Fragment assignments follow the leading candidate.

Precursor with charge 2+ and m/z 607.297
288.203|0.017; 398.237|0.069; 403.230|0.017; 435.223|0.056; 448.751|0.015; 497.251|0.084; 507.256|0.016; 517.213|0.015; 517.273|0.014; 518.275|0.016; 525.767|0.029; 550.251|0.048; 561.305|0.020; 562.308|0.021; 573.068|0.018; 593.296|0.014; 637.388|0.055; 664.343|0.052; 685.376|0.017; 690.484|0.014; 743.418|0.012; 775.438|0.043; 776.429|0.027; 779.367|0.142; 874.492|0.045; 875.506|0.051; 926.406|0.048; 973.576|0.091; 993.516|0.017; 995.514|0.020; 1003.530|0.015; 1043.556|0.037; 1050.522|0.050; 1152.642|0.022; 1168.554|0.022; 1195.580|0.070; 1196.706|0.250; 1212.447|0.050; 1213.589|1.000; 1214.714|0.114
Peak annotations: 288.203 (y2 +IR), 403.230 (y3 +D), 517.273 (y4 +N), 664.343 (y5 +F), 779.367 (y6 +D), 497.251 (y7++ +K(+86.04)), 1050.522 (y8 +G), 525.767 (y8++), 435.223 (b3 +YGK(+86.04)), 550.251 (b4 +D), 1213.589 (precursor)
First choice: YGK(+86.04)DFNDIR [probable]
PTMs: hydroxyisobutyrylation on K3
Elemental formula: C54H80N14O18
Share of listed intensity explained: 55%
Cleavages seen: 7 of 8
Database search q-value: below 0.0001
Measured neutral mass: 1212.579 Da
Residues whose order the peaks leave open: I8-R9

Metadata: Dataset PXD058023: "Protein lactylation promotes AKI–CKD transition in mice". Sampled organism(s): Mus musculus. The study asks whether protein lactylation drives the transition from acute kidney injury to chronic kidney disease in mice. Severe and moderate ischemic AKI models (35 or 25 min bilateral renal ischemia) were compared, and the lactylome of kidney tissue was profiled over time after injury. Experimental condition: material: kidney. Peptides were generated by digestion with trypsin. Acquisition was done on timsTOF Pro. Processing: isotope clusters collapsed and converted to charge 1; other peaks left as measured.